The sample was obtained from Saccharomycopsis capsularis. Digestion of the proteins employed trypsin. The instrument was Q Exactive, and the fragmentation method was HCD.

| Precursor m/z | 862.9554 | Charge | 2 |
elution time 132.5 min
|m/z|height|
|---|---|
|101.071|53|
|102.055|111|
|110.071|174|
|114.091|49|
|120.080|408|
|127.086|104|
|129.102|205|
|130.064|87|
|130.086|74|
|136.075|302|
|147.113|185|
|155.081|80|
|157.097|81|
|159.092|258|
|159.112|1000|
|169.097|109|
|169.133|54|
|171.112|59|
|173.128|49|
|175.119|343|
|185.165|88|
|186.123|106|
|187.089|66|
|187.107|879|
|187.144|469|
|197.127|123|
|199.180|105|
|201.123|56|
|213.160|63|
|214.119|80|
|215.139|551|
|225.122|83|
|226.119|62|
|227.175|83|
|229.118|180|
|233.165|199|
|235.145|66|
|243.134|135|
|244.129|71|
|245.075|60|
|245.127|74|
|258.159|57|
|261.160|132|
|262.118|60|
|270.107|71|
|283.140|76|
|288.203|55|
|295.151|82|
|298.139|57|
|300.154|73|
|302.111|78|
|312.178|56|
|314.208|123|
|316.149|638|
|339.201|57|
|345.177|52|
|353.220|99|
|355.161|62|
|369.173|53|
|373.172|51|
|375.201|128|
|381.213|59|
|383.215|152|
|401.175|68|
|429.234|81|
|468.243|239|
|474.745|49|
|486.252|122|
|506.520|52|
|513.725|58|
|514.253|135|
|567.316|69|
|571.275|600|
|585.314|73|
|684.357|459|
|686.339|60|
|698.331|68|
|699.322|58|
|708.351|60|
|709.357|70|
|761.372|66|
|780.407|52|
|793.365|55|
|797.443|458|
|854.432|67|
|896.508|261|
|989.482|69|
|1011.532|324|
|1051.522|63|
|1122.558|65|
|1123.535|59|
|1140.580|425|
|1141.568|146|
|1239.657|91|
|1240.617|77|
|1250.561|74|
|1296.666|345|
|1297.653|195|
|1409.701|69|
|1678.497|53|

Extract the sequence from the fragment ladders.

The precursor's neutral mass is 1723.896 Da, given m/z 862.9554 and charge 2+.

y ladder from the C-terminus, baseline water + proton = 19.018:
y1 175.119: +156.101 = R
y2 312.178: +137.059 = H
y3 383.215: +71.037 = A
y4 514.253: +131.038 = M
y5 571.275: +57.022 = G
y6 684.357: +113.082 = L/I
y7 797.443: +113.086 = L/I
y8 896.508: +99.065 = V
y9 1011.532: +115.024 = D
y10 1140.580: +129.048 = E
y11 1239.657: +99.077 = V
y12 1296.666: +57.009 = G
Last y -> MH+ (whole peptide): 428.24 = a stretch of undetermined residues

b ladder (N-terminus first), start = proton (1.007):
b2 187.107: +186.100 = tentatively S + V, order unknown
b3 316.149: +129.042 = E
b4 429.234: +113.085 = L/I
b5 486.252: +57.018 = G
b6 585.314: +99.062 = V

These singly charged ions give only part of the sequence: <186.100>ELGVEDVLLGMAHR. Leu and Ile weigh the same, so both are written L.

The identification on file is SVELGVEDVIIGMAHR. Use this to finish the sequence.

Gap 186.100 -> SV (186.100)
Peptide mass: 1723.893 Da (calculated).

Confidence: confident
Explained peaks:
175.119 y_1
312.178 y_2
383.215 y_3
514.253 y_4
571.275 y_5
684.357 y_6
797.443 y_7
896.508 y_8
1011.532 y_9
1140.580 y_10
1239.657 y_11
1296.666 y_12
187.107 b_2
316.149 b_3
429.234 b_4
486.252 b_5
585.314 b_6
295.151 y_2-NH3
780.407 y_7-NH3
1122.558 y_10-H2O
169.097 b_2-H2O
298.139 b_3-H2O
468.243 b_5-H2O
567.316 b_6-H2O
159.112 a_2
854.432 precursor-NH3++
129.102 internal GV-CO
157.097 internal GV
171.112 internal LG
185.165 internal VI-CO
199.180 internal II-CO
201.123 internal VE-CO
213.160 internal VI
215.139 internal EL-CO
225.122 internal EL-H2O
227.175 internal II
229.118 internal VE
243.134 internal EL
245.075 internal ED
300.154 internal ELG
102.055 imm E
110.071 imm H